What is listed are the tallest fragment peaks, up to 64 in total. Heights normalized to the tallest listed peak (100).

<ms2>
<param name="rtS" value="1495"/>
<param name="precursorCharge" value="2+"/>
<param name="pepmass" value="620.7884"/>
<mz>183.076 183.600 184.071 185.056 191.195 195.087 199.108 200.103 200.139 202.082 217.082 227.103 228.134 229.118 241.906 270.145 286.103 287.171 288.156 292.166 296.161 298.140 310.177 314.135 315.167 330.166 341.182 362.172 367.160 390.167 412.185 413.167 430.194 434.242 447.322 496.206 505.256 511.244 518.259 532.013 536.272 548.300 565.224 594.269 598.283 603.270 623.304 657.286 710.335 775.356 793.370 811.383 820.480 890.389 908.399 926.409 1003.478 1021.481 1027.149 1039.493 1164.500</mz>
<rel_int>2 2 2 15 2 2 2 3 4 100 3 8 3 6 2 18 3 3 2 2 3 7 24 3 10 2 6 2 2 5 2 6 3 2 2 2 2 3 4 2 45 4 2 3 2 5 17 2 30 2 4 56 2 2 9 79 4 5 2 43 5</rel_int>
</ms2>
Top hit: SNLDTSSPEYK
ID confidence: confident, 99%
Not ruled out: none found
PTMs: none | Formula: C52H81N13O22 | Intensity explained: 84% | Backbone bonds with an ion: 7 of 10 | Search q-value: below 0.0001 | Protein: methylcrotonoyl-CoA carboxylase (CTHT_0013320, G0S1E6) | Residues: 92-102 | Protein's organism: Chaetomium thermophilum
Identified fragments:
  202.08 b2
  926.41 y8
  811.38 y7
  536.27 y4
  1039.49 y9
  710.34 y6
  310.18 y2
  623.30 y5
  185.06 b2-NH3
  315.17 b3
  908.40 y8-H2O
  227.10 int. PE
  298.14 b3-NH3
  413.17 b4-NH3
  229.12 int. LD
  390.17 int. PEY
  1021.48 y9-H2O
  793.37 y7-H2O
  200.14 int. NL-CO
  518.26 y4-H2O
  511.24 y9-H2O++
  430.19 b4
  217.08 int. DT
  314.14 int. SPE
  287.17 a3
  228.13 int. NL
  292.17 y2-H2O
  412.19 b4-H2O
  199.11 int. PE-CO
  330.17 int. LDT
  184.07 b2-H2O

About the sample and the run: Taxonomy: Thermochaetoides thermophila. The sample: material: purified mitochondrial complex I. The proteins underwent trypsin digestion. Instrument: Orbitrap Fusion Lumos (fragmentation by HCD).